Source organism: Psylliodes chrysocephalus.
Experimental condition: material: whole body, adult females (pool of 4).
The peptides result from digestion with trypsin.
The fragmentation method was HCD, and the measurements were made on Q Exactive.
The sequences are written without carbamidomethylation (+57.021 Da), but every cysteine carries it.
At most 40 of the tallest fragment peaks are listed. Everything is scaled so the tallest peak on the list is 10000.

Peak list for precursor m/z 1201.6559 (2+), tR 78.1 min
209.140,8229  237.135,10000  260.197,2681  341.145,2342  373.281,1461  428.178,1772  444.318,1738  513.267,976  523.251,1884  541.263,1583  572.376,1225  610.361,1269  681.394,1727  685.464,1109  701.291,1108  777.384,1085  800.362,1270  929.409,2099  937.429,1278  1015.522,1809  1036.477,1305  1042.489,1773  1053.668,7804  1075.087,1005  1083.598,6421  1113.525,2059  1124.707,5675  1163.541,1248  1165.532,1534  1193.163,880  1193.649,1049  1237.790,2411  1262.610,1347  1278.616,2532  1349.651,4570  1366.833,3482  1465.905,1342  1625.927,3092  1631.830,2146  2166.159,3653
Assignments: 209.140: a2, 237.135: b2, 260.197: y2, 341.145: int. PEN, 373.281: y3, 428.178: int. PENS, 444.318: y4, 541.263: int. PENSI, 572.376: y5, 685.464: y6, 701.291: int. PENSIC, 777.384: b7, 937.429: b8, 1015.522: b19^2+, 1053.668: y10, 1075.087: y20-NH3^2+, 1083.598: y20^2+, 1124.707: y11, 1165.532: b10, 1237.790: y12, 1278.616: b11, 1349.651: b12, 1366.833: y13, 1465.905: y14, 1625.927: y15
Best candidate: HVPENSICVEIAPTGLLQAILK (99%)
Modified residues: only the fixed ones | Monoisotopic mass: 2401.3039 Da | Precursor error: -2.8 ppm | Bonds covered: 12 of 21 | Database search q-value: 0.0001 | Taxon: Psylliodes chrysocephalus | Precursor neutral mass: 2401.297 Da | Stretches of unproven order: H1-V2, P3-I7, P13-L16, L21-K22